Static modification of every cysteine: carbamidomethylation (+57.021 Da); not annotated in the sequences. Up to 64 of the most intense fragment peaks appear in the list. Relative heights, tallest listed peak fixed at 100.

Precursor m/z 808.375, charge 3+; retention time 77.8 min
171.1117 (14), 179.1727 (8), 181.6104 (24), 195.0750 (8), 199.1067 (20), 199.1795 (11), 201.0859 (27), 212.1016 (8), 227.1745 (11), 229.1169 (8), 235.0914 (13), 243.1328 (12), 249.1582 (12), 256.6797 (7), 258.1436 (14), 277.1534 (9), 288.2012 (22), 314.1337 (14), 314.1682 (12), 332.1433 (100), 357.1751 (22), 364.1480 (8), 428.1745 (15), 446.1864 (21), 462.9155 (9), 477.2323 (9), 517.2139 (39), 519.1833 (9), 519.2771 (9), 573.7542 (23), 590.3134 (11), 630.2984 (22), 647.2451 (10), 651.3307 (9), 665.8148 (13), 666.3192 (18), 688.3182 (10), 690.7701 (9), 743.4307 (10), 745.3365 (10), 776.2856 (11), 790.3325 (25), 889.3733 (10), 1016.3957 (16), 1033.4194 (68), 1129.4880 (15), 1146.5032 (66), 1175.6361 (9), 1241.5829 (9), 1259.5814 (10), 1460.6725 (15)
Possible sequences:
1) SAVEQQM(ox)NELLAEYLLENPTD, good
Chemical formula: C103H163N25O40S
Bonds covered: 8 of 20
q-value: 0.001
Observed mass: 2422.103 Da
Order taken from the database: S1-V3, E4-M7, N8-E9, A12-E17, T20-D21
Interpreted peaks: y2+ 235.0914 | y3+ 332.1433 | y4+ 446.1864 | b3+ 258.1436 | b7+ 790.3325 | b9+ 1033.4194 | b10+ 1146.5032 | b11+ 1259.5814 | y3-H2O+ 314.1337 | y4-H2O+ 428.1745 | b9-NH3+ 1016.3957 | b11-H2O+ 1241.5829 | internal AV 171.1117 | internal PT 199.1067 | internal LL-CO 199.1795 | internal AE 201.0859 | internal NP 212.1016 | internal LL 227.1745 | internal VE 229.1169 | internal EL 243.1328 | internal YL-CO 249.1582 | internal YL 277.1534 | internal LAE 314.1682 | internal VEQ 357.1751 | internal AEY 364.1480 | internal LAEY 477.2323 | internal QM(ox)NE 519.1833 | internal EYLL 519.2771

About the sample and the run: Proteolytic enzyme: trypsin. Mass spectrometer: Orbitrap Fusion Lumos. Fragmentation method: HCD.